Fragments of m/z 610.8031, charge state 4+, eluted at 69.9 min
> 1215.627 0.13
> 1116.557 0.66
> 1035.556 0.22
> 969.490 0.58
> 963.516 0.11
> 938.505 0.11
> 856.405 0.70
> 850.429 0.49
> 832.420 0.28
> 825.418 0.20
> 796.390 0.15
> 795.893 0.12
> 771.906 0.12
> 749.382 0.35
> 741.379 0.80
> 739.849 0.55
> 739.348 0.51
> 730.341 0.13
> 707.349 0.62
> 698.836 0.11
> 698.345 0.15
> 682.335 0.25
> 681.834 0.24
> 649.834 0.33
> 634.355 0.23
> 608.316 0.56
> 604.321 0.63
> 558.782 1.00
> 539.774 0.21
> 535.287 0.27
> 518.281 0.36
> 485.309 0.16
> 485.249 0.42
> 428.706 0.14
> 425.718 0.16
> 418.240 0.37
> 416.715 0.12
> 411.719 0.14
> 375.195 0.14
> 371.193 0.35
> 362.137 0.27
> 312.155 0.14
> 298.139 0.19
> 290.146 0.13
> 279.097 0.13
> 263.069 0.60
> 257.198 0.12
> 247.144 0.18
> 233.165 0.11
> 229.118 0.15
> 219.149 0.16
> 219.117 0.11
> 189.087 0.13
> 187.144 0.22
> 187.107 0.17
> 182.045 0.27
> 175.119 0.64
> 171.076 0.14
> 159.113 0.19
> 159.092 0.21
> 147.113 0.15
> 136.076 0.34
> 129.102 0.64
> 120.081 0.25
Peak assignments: y1 +R = 175.119; y2 +D = 290.146; y3 +K = 418.240; y4 +W = 604.321; y5 +H = 741.379; y5^2+ = 371.193; y6 +D = 856.405; y6^2+ = 428.706; y7 +L = 969.490; y7^2+ = 485.249; y8 +F = 1116.557; y8^2+ = 558.782; y9 +V = 1215.627; y9^2+ = 608.316; y10^2+ +M(+15.99) = 681.834; y11^2+ +D = 739.348; y12^2+ +L = 795.893; b2 +KK = 257.198; b2^2+ = 129.102; b4 +YD = 535.287; b5 +V = 634.355; b6 +D = 749.382; b6^2+ = 375.195; b7 +T = 850.429; b7^2+ = 425.718; b8 +L = 963.516; b9^2+ +D = 539.774; y10-64^2+ = 649.834; y11-64^2+ = 707.349; y11-18^2+ = 730.341; b7-18 = 832.420; b7-18^2+ = 416.715; internal VF-28 = 219.149; internal LD = 229.118; internal VF = 247.144; internal DM(+15.99) = 263.069; internal YD = 279.097; internal DM(+15.99)V = 362.137; imm. F = 120.081; imm. Y = 136.076; imm. W = 159.092; y10^2+ 13C = 682.335; y11^2+ 13C = 739.849; y12^2+ 13C = 796.390
Likeliest peptide: KKYDVDTLDM(+15.99)VFLDHWKDR (99%)
Modifications: oxidation on M10
Calculated monoisotopic mass: 2439.1893 Da
Mass error: -2.5 ppm
Intensity explained: 82%
Protein's organism: Homo sapiens
Observed mass: 2439.183 Da

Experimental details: In terms of species, the sample is from Homo sapiens. Sample conditions: clinical group: histologically normal; time: fetal; material: gut; extract: basic reversed-phase peptide fractionation; method: basic reversed-phase fractionation, LTQ Orbitrap Elite; fraction: 16. The protease here was trypsin. These are HCD spectra.